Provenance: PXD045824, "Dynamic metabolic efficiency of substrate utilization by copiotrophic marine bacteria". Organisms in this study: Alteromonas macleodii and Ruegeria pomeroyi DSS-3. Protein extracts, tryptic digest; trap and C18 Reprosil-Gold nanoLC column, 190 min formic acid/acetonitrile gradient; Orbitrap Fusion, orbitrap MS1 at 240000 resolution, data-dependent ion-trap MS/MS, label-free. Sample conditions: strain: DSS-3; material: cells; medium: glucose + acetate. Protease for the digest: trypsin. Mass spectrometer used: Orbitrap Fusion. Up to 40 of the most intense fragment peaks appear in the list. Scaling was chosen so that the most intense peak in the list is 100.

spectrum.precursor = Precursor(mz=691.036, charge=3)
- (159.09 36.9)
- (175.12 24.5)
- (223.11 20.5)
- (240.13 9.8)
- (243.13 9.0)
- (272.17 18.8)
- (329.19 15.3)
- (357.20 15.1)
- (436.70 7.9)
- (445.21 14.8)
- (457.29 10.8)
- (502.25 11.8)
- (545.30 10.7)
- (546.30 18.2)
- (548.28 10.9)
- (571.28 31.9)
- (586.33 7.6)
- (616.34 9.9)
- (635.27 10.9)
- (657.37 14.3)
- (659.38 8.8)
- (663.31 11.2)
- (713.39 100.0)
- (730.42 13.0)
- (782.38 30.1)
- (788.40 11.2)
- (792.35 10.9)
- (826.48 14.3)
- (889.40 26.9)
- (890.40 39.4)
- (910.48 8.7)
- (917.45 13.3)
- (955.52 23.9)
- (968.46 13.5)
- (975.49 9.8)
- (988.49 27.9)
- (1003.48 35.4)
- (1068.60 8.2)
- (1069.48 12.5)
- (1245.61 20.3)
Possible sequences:
- YREGEPSALIELPAAAVER (confidence 0.90)
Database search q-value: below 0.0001 | Neutral mass: 2070.086 Da
Interpreted peaks:
175.12 → y1
545.30 → y5
616.34 → y6
713.39 → y7
357.20 → y7++
826.48 → y8
955.52 → y9
1068.60 → y10
635.27 → b5
890.40 → b8
1003.48 → b9
502.25 → b9++
1245.61 → b11
436.70 → b8-H2O++
975.49 → a9
240.13 → internal PAA
243.13 → internal IE